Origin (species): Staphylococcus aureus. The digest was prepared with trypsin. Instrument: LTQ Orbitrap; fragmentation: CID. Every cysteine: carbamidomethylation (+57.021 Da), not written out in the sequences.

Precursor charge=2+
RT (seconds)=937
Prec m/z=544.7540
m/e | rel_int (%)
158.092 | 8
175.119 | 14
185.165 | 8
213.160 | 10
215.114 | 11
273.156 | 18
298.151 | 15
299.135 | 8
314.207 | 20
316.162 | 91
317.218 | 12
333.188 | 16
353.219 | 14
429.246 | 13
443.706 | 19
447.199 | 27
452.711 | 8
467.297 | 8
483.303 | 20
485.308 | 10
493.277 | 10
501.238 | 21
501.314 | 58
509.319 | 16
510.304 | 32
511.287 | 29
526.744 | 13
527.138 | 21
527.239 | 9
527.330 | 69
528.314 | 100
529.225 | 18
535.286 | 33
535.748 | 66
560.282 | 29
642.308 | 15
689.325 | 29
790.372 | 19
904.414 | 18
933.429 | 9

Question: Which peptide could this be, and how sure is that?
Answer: SPNTEIYQH
Estimated probability: 0.99
Close rivals: nothing close

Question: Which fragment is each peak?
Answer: {"b3": 299.135, "y7-H2O²⁺": 443.706, "y3": 447.199, "y7²⁺": 452.711, "y8²⁺": 501.238, "b5": 529.225, "precursor-H2O²⁺": 535.748, "y4": 560.282, "b6": 642.308, "y5": 689.325, "y6": 790.372, "y7": 904.414, "b8": 933.429}

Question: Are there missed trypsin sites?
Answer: No missed cleavages.

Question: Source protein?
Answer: Pyruvate carboxylase (pycA, A0A0H3JRU9), residues 824 to 832.

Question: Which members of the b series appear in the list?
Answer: b3, b5, b6 and b8.

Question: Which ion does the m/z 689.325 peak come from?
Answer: The ion observed at m/z 689.325 is y5. It represents the last 5 residues (EIYQH), charge 1+.